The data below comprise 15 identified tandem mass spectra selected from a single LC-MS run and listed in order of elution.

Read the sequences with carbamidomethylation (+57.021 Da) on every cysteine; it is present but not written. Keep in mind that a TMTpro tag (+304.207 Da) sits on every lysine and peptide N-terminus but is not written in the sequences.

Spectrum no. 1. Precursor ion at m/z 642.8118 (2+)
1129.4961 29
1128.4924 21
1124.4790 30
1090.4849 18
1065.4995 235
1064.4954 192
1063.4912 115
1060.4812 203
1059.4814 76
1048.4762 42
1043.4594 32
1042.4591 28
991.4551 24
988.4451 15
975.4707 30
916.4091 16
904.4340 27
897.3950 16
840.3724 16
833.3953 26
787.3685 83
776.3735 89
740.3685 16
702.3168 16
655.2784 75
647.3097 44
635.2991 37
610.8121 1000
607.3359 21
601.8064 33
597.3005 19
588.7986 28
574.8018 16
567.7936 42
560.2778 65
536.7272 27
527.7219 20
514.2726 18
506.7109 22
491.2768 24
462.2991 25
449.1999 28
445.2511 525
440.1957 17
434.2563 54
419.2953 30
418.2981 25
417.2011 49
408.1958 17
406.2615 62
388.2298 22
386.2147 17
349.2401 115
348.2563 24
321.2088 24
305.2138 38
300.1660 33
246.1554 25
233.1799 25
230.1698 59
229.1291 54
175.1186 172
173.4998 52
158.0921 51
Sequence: EGM(+15.99)SDGAAAR [high]
Protein's organism: Rattus norvegicus
Fragment matches:
158.0921	y1-NH3
175.1186	y1
229.1291	y2-NH3
246.1554	y2
300.1660	y3-NH3
305.2138	cleaved tag
388.2298	y4
406.2615	a1
434.2563	b1
445.2511	y5
491.2768	b2
560.2778	y6
610.8121	prec-CH4SO^2
647.3097	y7
776.3735	b5-CH4SO
787.3685	y9-CH4SO
833.3953	b6-CH4SO
840.3724	b5
897.3950	b6
904.4340	b7-CH4SO
975.4707	b8-CH4SO

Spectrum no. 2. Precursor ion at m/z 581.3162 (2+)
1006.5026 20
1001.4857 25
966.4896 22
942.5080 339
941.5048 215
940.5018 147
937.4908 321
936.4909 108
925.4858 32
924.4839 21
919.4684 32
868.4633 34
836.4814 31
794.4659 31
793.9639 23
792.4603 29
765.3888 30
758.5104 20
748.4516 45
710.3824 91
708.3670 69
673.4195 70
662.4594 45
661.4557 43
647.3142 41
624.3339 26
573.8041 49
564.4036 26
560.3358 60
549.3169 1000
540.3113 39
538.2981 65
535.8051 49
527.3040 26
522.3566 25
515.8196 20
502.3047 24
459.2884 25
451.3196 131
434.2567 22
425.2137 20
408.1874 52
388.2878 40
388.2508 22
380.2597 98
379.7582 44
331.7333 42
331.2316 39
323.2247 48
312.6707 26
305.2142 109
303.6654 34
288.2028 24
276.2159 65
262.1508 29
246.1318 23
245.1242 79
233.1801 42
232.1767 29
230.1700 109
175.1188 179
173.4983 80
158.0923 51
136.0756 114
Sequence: M(+15.99)ATLYSR [fairly high]
Protein's organism: Rattus norvegicus
Fragment matches:
136.0756	imm(Y)
158.0923	y1-NH3
175.1188	y1
245.1242	y2-NH3
262.1508	y2
305.2142	cleaved tag
408.1874	y3-NH3
425.2137	y3
459.2884	b2-CH4SO
538.2981	y4
549.3169	prec-CH4SO^2
560.3358	b3-CH4SO
624.3339	b3
673.4195	b4-CH4SO
710.3824	y6
836.4814	b5-CH4SO

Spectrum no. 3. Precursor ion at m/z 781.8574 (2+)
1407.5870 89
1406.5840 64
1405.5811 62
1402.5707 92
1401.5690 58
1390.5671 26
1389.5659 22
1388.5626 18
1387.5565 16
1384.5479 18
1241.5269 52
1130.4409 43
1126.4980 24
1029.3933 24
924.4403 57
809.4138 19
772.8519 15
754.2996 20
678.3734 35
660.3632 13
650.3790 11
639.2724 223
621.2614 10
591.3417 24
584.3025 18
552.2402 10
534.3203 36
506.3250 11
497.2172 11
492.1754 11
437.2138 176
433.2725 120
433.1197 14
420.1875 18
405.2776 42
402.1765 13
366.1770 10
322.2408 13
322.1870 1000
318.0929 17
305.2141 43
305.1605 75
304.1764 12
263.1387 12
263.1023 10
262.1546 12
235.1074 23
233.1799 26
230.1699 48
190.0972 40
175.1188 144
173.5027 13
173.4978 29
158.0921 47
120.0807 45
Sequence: QTGSMDSDDFR [high]
Protein's organism: Rattus norvegicus
Fragment matches:
120.0807	imm(F)
158.0921	y1-NH3
175.1188	y1
235.1074	internal DF-CO
263.1023	internal DF
304.1764	y2-H2O
305.1605	y2-NH3
305.2141	cleaved tag
318.0929	internal DSD
322.1870	y2
405.2776	a1
420.1875	y3-NH3
433.1197	internal DSDD
433.2725	b1
437.2138	y3
506.3250	a2
534.3203	b2
552.2402	y4
591.3417	b3
621.2614	y5-H2O
639.2724	y5
650.3790	a4
660.3632	b4-H2O
678.3734	b4
754.2996	y6
772.8519	prec-H2O^2
809.4138	b5
924.4403	b6
1029.3933	y9
1126.4980	b8
1130.4409	y10
1241.5269	b9

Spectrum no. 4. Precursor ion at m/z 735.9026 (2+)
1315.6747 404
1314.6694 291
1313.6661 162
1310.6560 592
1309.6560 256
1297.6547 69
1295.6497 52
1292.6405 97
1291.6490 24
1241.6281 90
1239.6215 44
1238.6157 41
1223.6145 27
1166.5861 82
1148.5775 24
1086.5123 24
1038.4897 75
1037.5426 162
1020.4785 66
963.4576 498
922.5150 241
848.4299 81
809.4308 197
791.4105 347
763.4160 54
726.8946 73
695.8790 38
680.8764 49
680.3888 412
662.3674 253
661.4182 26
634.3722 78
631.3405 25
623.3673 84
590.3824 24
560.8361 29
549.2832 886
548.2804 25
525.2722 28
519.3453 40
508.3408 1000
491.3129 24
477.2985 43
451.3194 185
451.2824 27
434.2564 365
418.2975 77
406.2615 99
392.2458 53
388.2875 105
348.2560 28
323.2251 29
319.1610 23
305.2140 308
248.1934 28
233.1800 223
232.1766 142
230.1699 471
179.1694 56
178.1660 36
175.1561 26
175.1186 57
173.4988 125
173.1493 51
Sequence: EDIEGDGK [high]
Fragment matches:
305.2140	cleaved tag
406.2615	a1
434.2564	b1
451.3194	y1
491.3129	y2-NH3
508.3408	y2
549.2832	b2
623.3673	y3
634.3722	a3
662.3674	b3
680.3888	y4
726.8946	prec-H2O^2
763.4160	a4
791.4105	b4
809.4308	y5
848.4299	b5
922.5150	y6
963.4576	b6
1020.4785	b7
1037.5426	y7

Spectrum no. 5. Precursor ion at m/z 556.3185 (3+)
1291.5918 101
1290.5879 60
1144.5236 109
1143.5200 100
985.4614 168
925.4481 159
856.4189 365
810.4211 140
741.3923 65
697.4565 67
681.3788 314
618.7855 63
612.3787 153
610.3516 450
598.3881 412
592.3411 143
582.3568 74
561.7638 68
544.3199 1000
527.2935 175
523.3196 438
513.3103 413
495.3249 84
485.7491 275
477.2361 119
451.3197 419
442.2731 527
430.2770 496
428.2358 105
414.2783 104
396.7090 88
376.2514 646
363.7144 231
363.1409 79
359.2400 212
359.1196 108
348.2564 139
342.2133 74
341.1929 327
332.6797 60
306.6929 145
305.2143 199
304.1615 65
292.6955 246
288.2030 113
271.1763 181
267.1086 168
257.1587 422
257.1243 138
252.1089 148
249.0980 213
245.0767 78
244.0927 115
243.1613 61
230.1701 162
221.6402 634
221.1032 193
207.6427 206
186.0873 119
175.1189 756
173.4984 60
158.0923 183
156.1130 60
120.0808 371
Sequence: HAVNEDVFK [high]
Protein's organism: Rattus norvegicus
Fragment matches:
120.0808	imm(F)
221.6402	b1^2
257.1587	b2^2
305.2143	cleaved tag
306.6929	b3^2
359.1196	internal NED
363.7144	b4^2
414.2783	a1
428.2358	b5^2
442.2731	b1
451.3197	y1
477.2361	b6-NH3^2
485.7491	b6^2
513.3103	b2
598.3881	y2
612.3787	b3
697.4565	y3
Likely co-fragmented peptide: AFSMDEHNAALR (3+), giving y1 175.1189, y2 288.2030, y3 359.2400, y4 430.2770, b2 523.3196, y5 544.3199, b3 610.3516, y6 681.3788, b4 741.3923, y7 810.4211, b5 856.4189, y8 925.4481, b6 985.4614, y10 1143.5200, y11 1290.5879

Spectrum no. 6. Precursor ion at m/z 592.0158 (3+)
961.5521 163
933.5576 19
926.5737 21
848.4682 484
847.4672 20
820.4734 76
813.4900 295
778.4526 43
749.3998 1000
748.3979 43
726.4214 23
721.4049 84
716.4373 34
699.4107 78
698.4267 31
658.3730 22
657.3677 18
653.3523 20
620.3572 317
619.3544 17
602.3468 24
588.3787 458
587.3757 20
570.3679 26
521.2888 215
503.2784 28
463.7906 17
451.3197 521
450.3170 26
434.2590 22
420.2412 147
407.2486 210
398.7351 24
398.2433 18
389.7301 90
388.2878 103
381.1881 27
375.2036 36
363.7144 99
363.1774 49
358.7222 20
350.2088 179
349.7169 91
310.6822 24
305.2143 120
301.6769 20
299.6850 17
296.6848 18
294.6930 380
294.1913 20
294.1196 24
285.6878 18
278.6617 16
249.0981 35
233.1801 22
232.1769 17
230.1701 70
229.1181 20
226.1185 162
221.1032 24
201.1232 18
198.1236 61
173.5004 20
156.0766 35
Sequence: DTVEVLPQHK [high]
Protein's organism: Rattus norvegicus
Fragment matches:
198.1236	internal PQ-CO
201.1232	internal TV
226.1185	internal PQ
229.1181	internal VE
294.6930	y2^2
305.2143	cleaved tag
350.2088	y3-NH3^2
358.7222	y3^2
363.1774	internal PQH
398.7351	y4-NH3^2
407.2486	y4^2
420.2412	b1
451.3197	y1
463.7906	y5^2
503.2784	b2-H2O
521.2888	b2
570.3679	y2-H2O
588.3787	y2
602.3468	b3-H2O
620.3572	b3
698.4267	y3-H2O
699.4107	y3-NH3
716.4373	y3
721.4049	a4
749.3998	b4
813.4900	y4
820.4734	a5
848.4682	b5
926.5737	y5
933.5576	a6
961.5521	b6

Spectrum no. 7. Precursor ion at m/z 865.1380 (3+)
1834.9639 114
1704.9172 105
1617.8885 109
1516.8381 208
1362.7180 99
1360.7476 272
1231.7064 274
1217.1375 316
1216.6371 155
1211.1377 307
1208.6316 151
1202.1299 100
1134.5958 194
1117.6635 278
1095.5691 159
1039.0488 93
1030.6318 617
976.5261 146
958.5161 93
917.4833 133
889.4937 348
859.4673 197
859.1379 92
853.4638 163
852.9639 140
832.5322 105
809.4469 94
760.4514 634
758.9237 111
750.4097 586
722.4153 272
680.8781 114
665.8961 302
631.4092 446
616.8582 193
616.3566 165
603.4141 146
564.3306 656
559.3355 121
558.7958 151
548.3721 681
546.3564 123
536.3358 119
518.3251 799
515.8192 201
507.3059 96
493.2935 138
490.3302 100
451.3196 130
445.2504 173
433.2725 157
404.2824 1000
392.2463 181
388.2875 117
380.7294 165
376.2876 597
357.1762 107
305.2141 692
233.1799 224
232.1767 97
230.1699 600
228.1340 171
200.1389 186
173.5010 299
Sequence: VNLEESTGVENSPTGARPK [high]
Protein's organism: Rattus norvegicus
Fragment matches:
200.1389	internal NL-CO
228.1340	internal NL
305.2141	cleaved tag
357.1762	internal NLE
376.2876	a1
404.2824	b1
451.3196	y1
490.3302	a2
507.3059	y7-NH3^2
515.8192	y7^2
518.3251	b2
548.3721	y2
559.3355	y8^2
603.4141	a3
616.3566	y9^2
616.8582	y9^2+i
631.4092	b3
680.8781	y10^2
750.4097	y12-NH3^2
758.9237	y12^2
760.4514	b4
809.4469	y13^2
832.5322	y5
852.9639	y14^2
853.4638	y14^2+i
859.1379	prec-H2O^3
859.4673	prec-NH3^3
889.4937	b5
917.4833	y15^2
958.5161	b6-H2O
976.5261	b6
1030.6318	y7
1095.5691	y18^2
1117.6635	y8
1134.5958	b8
1216.6371	b9-NH3
1231.7064	y9
1360.7476	y10
1362.7180	b10
1516.8381	y12
1617.8885	y13
1704.9172	y14

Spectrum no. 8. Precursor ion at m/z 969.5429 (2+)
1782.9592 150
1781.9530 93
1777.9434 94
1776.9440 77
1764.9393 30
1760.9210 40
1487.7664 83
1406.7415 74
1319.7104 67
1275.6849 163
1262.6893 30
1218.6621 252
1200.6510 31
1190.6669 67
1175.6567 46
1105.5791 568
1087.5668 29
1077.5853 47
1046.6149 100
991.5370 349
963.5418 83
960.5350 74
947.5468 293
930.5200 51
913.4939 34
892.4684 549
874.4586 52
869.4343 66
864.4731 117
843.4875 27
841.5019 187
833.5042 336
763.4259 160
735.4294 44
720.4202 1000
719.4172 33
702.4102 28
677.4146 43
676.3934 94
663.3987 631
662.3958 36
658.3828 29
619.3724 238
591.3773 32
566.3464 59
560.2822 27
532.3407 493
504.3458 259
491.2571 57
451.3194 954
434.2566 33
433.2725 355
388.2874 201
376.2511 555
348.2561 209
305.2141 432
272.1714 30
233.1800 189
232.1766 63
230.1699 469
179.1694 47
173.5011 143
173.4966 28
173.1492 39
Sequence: AGVSGSEVNLGPDK [high]
Protein's organism: Rattus norvegicus
Fragment matches:
305.2141	cleaved tag
348.2561	a1
376.2511	b1
433.2725	b2
451.3194	y1
504.3458	a3
532.3407	b3
566.3464	y2
591.3773	a4
619.3724	b4
658.3828	b5-H2O
663.3987	y3
676.3934	b5
702.4102	y4-H2O
720.4202	y4
735.4294	a6
763.4259	b6
833.5042	y5
864.4731	a7
874.4586	b7-H2O
892.4684	b7
930.5200	y6-NH3
947.5468	y6
960.5350	prec-H2O^2
963.5418	a8
991.5370	b8
1046.6149	y7
1077.5853	a9
1087.5668	b9-H2O
1105.5791	b9
1175.6567	y8
1190.6669	a10
1200.6510	b10-H2O
1218.6621	b10
1262.6893	y9
1275.6849	b11
1319.7104	y10
1406.7415	y11
1487.7664	b13

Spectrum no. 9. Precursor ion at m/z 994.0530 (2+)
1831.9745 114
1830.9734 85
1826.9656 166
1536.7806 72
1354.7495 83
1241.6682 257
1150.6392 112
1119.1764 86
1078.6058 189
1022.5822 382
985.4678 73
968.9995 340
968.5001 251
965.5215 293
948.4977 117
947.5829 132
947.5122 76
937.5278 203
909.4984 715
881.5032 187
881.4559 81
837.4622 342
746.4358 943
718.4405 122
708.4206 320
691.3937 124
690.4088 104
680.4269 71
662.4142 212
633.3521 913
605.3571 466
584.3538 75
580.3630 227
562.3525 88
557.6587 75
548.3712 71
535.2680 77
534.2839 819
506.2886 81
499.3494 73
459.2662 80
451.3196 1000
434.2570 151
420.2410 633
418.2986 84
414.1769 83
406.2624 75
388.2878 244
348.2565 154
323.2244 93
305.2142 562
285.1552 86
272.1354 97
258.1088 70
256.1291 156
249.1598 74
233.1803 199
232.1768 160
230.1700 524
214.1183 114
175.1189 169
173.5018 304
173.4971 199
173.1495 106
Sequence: DNVLYLQEQEK [high]
Protein's organism: Rattus norvegicus
Fragment matches:
214.1183	internal NV
258.1088	internal QE
305.2142	cleaved tag
420.2410	b1
451.3196	y1
506.2886	a2
534.2839	b2
562.3525	y2-H2O
580.3630	y2
605.3571	a3
633.3521	b3
690.4088	y3-H2O
691.3937	y3-NH3
708.4206	y3
718.4405	a4
746.4358	b4
837.4622	y4
881.5032	a5
909.4984	b5
947.5122	y5-H2O
948.4977	y5-NH3
965.5215	y5
1022.5822	b6
1078.6058	y6
1150.6392	b7
1241.6682	y7
1354.7495	y8
1536.7806	b10

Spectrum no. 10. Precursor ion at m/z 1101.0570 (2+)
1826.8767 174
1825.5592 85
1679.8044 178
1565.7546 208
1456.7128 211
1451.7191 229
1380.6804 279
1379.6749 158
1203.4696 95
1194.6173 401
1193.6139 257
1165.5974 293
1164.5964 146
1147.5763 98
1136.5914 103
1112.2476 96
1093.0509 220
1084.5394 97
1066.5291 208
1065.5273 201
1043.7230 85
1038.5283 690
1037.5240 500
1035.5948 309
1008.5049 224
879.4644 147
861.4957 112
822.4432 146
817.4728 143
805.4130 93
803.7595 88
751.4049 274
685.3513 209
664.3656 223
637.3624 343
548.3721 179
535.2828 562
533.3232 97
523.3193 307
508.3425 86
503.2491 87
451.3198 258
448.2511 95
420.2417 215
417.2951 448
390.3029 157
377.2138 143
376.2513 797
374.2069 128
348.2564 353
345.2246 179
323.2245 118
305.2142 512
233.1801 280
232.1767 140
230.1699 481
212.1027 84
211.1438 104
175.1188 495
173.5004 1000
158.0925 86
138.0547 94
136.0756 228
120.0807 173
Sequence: AFNNAGEGVPLYESATTR [high]
Protein's organism: Rattus norvegicus
Fragment matches:
120.0807	imm(F)
136.0756	imm(Y)
158.0925	y1-NH3
175.1188	y1
305.2142	cleaved tag
348.2564	a1
374.2069	internal PLY
376.2513	b1
377.2138	y3
448.2511	y4
503.2491	internal PLYE
523.3193	b2
535.2828	y5
637.3624	b3
751.4049	b4
805.4130	b5-NH3
822.4432	b5
879.4644	b6
1008.5049	b7
1037.5240	y9
1065.5273	b8
1066.5291	b8+i
1136.5914	y10
1147.5763	b9-NH3
1164.5964	b9
1193.6139	y11
1379.6749	y13

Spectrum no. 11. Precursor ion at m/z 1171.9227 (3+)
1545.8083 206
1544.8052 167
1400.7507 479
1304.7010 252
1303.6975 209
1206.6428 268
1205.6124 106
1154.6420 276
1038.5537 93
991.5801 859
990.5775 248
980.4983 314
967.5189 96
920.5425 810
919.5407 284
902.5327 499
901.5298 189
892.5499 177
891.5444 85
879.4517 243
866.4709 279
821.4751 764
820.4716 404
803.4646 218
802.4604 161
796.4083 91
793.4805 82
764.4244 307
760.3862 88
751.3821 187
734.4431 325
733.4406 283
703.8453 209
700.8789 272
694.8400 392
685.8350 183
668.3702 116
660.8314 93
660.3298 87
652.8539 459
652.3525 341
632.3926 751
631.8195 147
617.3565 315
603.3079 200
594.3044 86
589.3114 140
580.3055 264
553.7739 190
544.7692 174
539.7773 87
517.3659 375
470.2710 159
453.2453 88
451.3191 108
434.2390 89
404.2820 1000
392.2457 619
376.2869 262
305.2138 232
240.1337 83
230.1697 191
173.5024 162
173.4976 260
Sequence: SPGAFDM(+15.99)SGVGGSLAESVGSPPPAATPTPTPPTR [fairly high]
Protein's organism: Rattus norvegicus
Fragment matches:
240.1337	internal PAA
305.2138	cleaved tag
392.2457	b1
434.2390	internal PPPAA
453.2453	y4-NH3
470.2710	y4
617.3565	b4
652.3525	y13^2
652.8539	y13^2+i
668.3702	y6
700.8789	y14^2
764.4244	b5
866.4709	y8
879.4517	b6
967.5189	y9
1038.5537	y10
1205.6124	b10-CH4SO
1206.6428	y12
1303.6975	y13
1304.7010	y13+i
1400.7507	y14
1544.8052	y16
1545.8083	y16+i

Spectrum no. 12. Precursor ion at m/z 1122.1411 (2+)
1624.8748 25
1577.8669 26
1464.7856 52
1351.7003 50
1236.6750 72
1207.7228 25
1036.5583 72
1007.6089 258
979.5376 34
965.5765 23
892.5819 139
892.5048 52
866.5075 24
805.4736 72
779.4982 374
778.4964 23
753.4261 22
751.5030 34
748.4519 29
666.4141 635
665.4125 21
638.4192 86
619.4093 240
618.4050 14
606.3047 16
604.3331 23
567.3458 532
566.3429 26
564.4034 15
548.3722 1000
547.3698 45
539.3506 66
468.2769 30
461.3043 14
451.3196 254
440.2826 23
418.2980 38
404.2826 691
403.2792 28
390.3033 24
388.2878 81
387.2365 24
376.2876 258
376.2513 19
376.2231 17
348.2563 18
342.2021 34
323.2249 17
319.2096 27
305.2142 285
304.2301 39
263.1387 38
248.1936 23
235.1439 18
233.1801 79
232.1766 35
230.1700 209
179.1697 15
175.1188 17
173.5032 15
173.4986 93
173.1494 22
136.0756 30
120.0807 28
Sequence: VYVIIDLSGSSGEAPK [high]
Protein's organism: Rattus norvegicus
Fragment matches:
136.0756	imm(Y)
235.1439	internal YV-CO
263.1387	internal YV
305.2142	cleaved tag
342.2021	internal IID
376.2231	internal YVI
376.2876	a1
404.2826	b1
451.3196	y1
539.3506	a2
548.3722	y2
567.3458	b2
619.4093	y3
638.4192	a3
666.4141	b3
748.4519	y4
751.5030	a4
779.4982	b4
805.4736	y5
892.5048	y6
892.5819	b5
979.5376	y7
1007.6089	b6
1036.5583	y8
1207.7228	b8
1236.6750	y10
1351.7003	y11
1464.7856	y12
1577.8669	y13
1624.8748	b13

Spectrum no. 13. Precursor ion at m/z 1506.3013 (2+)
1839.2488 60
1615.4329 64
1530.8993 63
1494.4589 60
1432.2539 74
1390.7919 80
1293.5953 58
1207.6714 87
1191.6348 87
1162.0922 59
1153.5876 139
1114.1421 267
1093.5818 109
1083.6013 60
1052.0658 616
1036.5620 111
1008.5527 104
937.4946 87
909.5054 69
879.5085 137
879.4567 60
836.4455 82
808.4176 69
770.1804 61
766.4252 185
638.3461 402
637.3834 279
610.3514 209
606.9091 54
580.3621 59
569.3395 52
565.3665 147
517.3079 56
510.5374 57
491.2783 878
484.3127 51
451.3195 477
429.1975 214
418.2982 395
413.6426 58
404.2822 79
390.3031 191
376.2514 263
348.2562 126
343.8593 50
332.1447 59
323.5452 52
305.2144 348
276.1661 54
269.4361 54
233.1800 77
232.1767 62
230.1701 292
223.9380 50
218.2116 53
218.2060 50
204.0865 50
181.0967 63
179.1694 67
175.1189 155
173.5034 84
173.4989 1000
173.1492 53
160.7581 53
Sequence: ADFPTTVGLLAAEEGGGLELEGEK [high]
Protein's organism: Rattus norvegicus
Fragment matches:
305.2144	cleaved tag
348.2562	a1
376.2514	b1
429.1975	internal ELEG
451.3195	y1
491.2783	b2
580.3621	y2
610.3514	a3
637.3834	y3
638.3461	b3
766.4252	y4
836.4455	b5
879.5085	y5
909.5054	a6
937.4946	b6
1008.5527	y6
1036.5620	b7
1093.5818	b8
1390.7919	b11

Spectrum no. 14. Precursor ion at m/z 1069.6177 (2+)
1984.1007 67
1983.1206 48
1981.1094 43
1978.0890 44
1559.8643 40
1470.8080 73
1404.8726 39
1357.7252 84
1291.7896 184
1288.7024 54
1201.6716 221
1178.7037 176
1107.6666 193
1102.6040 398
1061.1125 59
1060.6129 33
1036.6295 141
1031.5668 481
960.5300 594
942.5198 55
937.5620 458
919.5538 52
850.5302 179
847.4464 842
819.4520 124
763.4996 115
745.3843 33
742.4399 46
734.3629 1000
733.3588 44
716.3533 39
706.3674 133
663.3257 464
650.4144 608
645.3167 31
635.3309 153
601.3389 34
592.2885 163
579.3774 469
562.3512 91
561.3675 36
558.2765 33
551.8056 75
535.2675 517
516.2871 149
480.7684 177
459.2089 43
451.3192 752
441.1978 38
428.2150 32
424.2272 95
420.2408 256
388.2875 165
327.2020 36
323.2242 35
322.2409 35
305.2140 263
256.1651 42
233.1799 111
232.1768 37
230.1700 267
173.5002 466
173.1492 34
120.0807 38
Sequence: DDGAAILAAVSSIAQK [high]
Protein's organism: Rattus norvegicus
Fragment matches:
256.1651	internal AAI
305.2140	cleaved tag
420.2408	b1
451.3192	y1
535.2675	b2
561.3675	y2-H2O
562.3512	y2-NH3
579.3774	y2
592.2885	b3
635.3309	a4
645.3167	b4-H2O
650.4144	y3
663.3257	b4
706.3674	a5
716.3533	b5-H2O
734.3629	b5
763.4996	y4
819.4520	a6
847.4464	b6
850.5302	y5
919.5538	y6-H2O
937.5620	y6
942.5198	b7-H2O
960.5300	b7
1031.5668	b8
1036.6295	y7
1060.6129	prec-H2O^2
1061.1125	prec-NH3^2
1102.6040	b9
1107.6666	y8
1178.7037	y9
1201.6716	b10
1288.7024	b11
1291.7896	y10
1357.7252	b12-H2O
1404.8726	y11
1470.8080	b13-H2O
1559.8643	b14

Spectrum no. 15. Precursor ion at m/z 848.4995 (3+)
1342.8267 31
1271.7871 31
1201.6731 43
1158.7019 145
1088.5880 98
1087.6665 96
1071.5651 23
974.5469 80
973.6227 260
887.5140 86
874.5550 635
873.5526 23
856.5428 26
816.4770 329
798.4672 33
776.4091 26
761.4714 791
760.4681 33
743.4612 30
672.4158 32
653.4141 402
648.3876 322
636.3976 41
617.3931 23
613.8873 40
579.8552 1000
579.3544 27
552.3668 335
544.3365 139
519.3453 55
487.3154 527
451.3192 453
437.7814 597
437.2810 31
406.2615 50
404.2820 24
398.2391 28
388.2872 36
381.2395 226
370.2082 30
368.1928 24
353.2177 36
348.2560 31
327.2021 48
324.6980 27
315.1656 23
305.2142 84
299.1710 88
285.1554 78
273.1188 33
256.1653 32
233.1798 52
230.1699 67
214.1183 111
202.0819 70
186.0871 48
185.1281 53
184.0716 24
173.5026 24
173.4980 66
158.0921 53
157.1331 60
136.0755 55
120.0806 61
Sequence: TLELLVNAIAINSAYTTK [high]
Protein's organism: Rattus norvegicus
Fragment matches:
136.0755	imm(Y)
157.1331	internal AI-CO
158.0921	internal NA-CO
184.0716	internal NS-H2O
185.1281	internal AI
186.0871	internal NA
202.0819	internal NS
214.1183	internal VN
256.1653	internal AIA
273.1188	internal NSA
285.1554	internal VNA
299.1710	internal NAI
305.2142	cleaved tag
315.1656	internal INS
327.2021	internal LVN
370.2082	internal NAIA
398.2391	internal LVNA
406.2615	b1
451.3192	y1
519.3453	b2
552.3668	y2
648.3876	b3
653.4141	y3
743.4612	b4-H2O
761.4714	b4
798.4672	y4-H2O
816.4770	y4
856.5428	b5-H2O
874.5550	b5
887.5140	y5
973.6227	b6
974.5469	y6
1071.5651	y7-NH3
1087.6665	b7
1088.5880	y7
1158.7019	b8
1201.6731	y8
1271.7871	b9
1342.8267	b10

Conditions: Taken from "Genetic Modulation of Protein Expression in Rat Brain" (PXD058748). The analysed material came from Rattus norvegicus. Recorded for this sample: material: whole brain. The protease used was trypsin. The measurements used Orbitrap Fusion as the mass spectrometer and HCD for fragmentation.